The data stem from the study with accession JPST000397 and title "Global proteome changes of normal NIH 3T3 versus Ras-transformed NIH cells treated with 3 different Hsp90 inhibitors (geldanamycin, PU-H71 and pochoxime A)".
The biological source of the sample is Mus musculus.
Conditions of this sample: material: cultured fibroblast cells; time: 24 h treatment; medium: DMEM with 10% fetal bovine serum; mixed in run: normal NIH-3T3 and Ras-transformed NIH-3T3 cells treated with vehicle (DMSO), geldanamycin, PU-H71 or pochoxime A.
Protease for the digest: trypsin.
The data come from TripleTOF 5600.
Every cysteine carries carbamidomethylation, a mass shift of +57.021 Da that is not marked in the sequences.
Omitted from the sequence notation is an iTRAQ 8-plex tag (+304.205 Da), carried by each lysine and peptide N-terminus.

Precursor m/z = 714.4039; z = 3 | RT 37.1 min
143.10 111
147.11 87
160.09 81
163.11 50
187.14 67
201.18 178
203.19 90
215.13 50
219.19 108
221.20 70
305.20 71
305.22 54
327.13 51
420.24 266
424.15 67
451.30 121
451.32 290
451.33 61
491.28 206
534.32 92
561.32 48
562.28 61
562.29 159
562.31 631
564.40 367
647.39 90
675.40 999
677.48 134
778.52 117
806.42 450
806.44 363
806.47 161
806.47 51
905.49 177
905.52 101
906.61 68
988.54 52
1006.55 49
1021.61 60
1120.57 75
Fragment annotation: 451.32 y1 +K | 564.40 y2 +L | 677.48 y3 +I | 778.52 y4 +T | 1021.61 y7 +DGA | 420.24 b1 +D | 491.28 b2 +A | 562.31 b3 +A | 675.40 b4 +L | 806.44 b5 +M | 905.52 b6 +V | 1006.55 b7 +T | 988.54 b7-H2O | 534.32 a3
Best candidate: DAALMVTNDGATILK
Confidence: confident
Calculated mass: 2140.2023 Da; Mass error: -5.8 ppm; Explained intensity: 58%; Bond coverage: 12 of 14; Source protein: T-complex protein 1 subunit beta (Cct2, P80314); Protein's organism: Mus musculus; Precursor neutral mass: 2140.190 Da; Order taken from the database: D9-A11